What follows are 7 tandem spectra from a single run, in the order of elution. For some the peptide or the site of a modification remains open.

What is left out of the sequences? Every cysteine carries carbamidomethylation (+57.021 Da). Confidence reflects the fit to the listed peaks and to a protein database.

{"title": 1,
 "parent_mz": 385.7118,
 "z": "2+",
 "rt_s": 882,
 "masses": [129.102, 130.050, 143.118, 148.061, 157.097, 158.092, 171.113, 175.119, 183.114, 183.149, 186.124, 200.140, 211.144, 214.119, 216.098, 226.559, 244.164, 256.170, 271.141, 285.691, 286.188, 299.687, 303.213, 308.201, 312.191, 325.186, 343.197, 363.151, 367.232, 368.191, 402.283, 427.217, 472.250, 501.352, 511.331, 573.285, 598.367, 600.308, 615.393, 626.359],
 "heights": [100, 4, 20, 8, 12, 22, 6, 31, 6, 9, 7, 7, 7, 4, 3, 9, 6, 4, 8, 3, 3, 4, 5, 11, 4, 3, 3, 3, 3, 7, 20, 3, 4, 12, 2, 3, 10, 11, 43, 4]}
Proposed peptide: GLGAGGNPK (confidence 0.90)
PTMs: none | Precursor mass error: +1.0 ppm | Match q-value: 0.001 | Order taken from the database: G1-L2, G3-A4, G5-N7, P8-K9
Matched peaks: 129.10 -> y1-H2O; 143.12 -> a2; 600.31 -> y7; 200.14 -> a3; 171.11 -> b2; 244.16 -> y2; 472.25 -> y5
Further peaks fit a co-eluting peptide: GVNVVKR, charge 2, m/z 386.25; its peaks: 157.10 -> b2; 175.12 -> y1; 271.14 -> b3; 303.21 -> y2; 402.28 -> y3; 501.35 -> y4; 615.39 -> y5

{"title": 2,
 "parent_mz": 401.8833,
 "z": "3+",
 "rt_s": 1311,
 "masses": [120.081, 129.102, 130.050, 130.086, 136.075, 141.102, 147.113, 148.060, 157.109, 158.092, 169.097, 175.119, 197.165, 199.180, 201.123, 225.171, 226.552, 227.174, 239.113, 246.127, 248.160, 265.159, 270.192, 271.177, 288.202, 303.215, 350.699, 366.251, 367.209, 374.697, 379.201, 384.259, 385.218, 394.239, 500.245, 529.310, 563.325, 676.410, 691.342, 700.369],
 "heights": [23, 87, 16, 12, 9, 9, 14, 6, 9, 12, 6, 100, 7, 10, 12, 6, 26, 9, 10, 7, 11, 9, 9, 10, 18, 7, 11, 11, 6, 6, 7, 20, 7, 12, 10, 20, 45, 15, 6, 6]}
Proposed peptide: FKDLSISHEK (confidence 0.45); else FKDISISHEK (confidence 0.45)
Matched peaks under the best match: 129.10 -> y1-H2O; 120.08 -> immonium F; 147.11 -> y1; 130.09 -> y1-NH3; 500.25 -> y4; 700.37 -> y6

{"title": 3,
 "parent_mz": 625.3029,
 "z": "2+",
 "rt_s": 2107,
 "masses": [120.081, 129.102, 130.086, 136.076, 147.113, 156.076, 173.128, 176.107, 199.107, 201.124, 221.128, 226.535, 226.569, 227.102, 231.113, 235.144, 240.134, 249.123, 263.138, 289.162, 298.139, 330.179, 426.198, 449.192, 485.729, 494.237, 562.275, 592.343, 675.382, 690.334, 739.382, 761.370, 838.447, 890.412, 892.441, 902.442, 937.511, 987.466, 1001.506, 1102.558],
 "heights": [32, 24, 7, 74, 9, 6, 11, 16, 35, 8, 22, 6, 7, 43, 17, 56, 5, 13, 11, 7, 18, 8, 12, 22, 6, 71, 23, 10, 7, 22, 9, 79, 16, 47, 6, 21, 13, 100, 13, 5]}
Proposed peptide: VYPEAQICGGR (confidence 0.99)
PTMs: only the fixed ones | Precursor mass error: -0.7 ppm | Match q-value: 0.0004 | Order taken from the database: V1-Y2, G9-R11
Matched peaks: 987.47 -> y9; 761.37 -> y7; 136.08 -> immonium Y; 494.24 -> y9++; 235.14 -> a2; 890.41 -> y8; 227.10 -> int(PE); 199.11 -> int(PE-CO); 562.28 -> y5; 449.19 -> y4; 690.33 -> y6; 298.14 -> int(PEA); 426.20 -> int(PEAQ); 263.14 -> b2; 289.16 -> y3

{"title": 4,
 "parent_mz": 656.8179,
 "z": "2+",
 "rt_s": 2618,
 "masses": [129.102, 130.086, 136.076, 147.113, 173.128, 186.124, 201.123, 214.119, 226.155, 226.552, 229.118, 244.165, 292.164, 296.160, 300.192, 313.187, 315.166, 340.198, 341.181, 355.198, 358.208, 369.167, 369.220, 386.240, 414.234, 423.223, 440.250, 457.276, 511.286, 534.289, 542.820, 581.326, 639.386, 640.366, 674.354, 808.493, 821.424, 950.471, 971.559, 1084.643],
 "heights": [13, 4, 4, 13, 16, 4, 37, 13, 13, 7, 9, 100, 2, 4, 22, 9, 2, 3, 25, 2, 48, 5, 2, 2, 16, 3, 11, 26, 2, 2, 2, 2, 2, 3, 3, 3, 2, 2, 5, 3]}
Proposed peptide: YAQEFGLTNNR (confidence 0.90)
PTMs: none | Precursor mass error: +0.4 ppm | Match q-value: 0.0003 | Order taken from the database: Y1-Q3, G6-R11
Matched peaks: 136.08 -> immonium Y; 674.35 -> y6; 950.47 -> y8; 821.42 -> y7

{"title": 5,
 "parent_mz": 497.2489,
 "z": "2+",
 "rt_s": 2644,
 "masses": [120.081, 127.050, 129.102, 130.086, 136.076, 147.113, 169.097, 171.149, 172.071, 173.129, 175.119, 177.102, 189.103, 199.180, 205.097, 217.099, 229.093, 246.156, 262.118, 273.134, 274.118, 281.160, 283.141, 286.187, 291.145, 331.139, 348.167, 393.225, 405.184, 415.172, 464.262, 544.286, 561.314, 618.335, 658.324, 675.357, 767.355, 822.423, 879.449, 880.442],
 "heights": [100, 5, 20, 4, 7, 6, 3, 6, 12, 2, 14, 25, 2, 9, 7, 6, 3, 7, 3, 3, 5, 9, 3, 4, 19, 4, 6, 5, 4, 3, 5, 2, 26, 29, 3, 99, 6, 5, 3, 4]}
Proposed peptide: GGGFGGPAFAR (confidence 0.99)
PTMs: none | Precursor mass error: +0.4 ppm | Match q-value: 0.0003 | Order taken from the database: none
Matched peaks: 120.08 -> immonium F; 675.36 -> y7; 618.34 -> y6; 561.31 -> y5; 177.10 -> int(GF-CO); 175.12 -> y1; 172.07 -> b3; 281.16 -> y5++; 205.10 -> int(GF); 246.16 -> y2; 393.23 -> y3; 464.26 -> y4; 822.42 -> y8; 658.32 -> y7-NH3; 879.45 -> y9; 415.17 -> b6-H2O; 283.14 -> int(GGPA); 262.12 -> int(GGF); 169.10 -> int(PA); 544.29 -> y5-NH3

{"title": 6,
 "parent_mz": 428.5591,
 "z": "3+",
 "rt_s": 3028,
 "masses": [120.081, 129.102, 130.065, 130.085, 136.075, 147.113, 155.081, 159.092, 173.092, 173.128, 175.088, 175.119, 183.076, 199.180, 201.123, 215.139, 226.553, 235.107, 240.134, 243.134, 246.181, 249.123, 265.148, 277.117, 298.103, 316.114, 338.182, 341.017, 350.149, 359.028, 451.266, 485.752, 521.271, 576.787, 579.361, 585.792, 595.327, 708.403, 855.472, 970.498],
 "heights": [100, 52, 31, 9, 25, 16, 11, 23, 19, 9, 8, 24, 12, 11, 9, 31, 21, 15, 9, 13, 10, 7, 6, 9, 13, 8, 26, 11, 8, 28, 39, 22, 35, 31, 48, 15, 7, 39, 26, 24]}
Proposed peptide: IEADFEKIYR (confidence 0.99)
PTMs: none | Precursor mass error: -0.2 ppm | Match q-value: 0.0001 | Order taken from the database: none
Matched peaks: 120.08 -> immonium F; 579.36 -> y4; 708.40 -> y5; 451.27 -> y3; 521.27 -> y8++; 215.14 -> a2; 576.79 -> y9-H2O++; 338.18 -> y2; 855.47 -> y6; 136.08 -> immonium Y; 175.12 -> y1; 970.50 -> y7; 485.75 -> y7++; 585.79 -> y9++; 243.13 -> b2; 298.10 -> int(EAD-H2O); 277.12 -> int(FE); 316.11 -> int(EAD); 249.12 -> int(FE-CO)

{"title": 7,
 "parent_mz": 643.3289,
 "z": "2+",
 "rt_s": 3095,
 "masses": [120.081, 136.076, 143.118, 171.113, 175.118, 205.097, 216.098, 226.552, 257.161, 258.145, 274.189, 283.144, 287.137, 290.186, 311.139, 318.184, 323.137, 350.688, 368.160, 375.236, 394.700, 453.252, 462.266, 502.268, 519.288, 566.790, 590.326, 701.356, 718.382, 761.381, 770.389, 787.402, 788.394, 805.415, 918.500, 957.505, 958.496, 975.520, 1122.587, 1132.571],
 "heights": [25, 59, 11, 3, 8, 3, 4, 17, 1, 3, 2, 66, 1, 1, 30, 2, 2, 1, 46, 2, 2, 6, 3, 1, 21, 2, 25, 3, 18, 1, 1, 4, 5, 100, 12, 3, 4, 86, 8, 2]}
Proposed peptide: YFGISQAGSTVR (confidence 0.99)
PTMs: none | Precursor mass error: -2.3 ppm | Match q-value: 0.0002 | Order taken from the database: none
Matched peaks: 805.42 -> y8; 975.52 -> y10; 283.14 -> a2; 136.08 -> immonium Y; 368.16 -> b3; 311.14 -> b2; 590.33 -> y6; 120.08 -> immonium F; 519.29 -> y5; 718.38 -> y7; 918.50 -> y9; 143.12 -> int(GI-CO); 1122.59 -> y11; 175.12 -> y1; 788.39 -> y8-NH3; 958.50 -> y10-NH3; 787.40 -> y8-H2O; 216.10 -> int(SQ); 701.36 -> y7-NH3; 205.10 -> int(FG); 462.27 -> y4; 171.11 -> int(GI); 957.51 -> y10-H2O; 258.15 -> int(GIS); 375.24 -> y3; 394.70 -> y8-NH3++; 274.19 -> y2; 257.16 -> y2-NH3; 287.14 -> int(SQA); 350.69 -> y7-H2O++

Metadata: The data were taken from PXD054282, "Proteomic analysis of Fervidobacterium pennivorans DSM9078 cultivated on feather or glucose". Biological source: Fervidobacterium pennivorans DSM 9078. Proteolytic enzyme: trypsin. The data come from Orbitrap Exploris 480.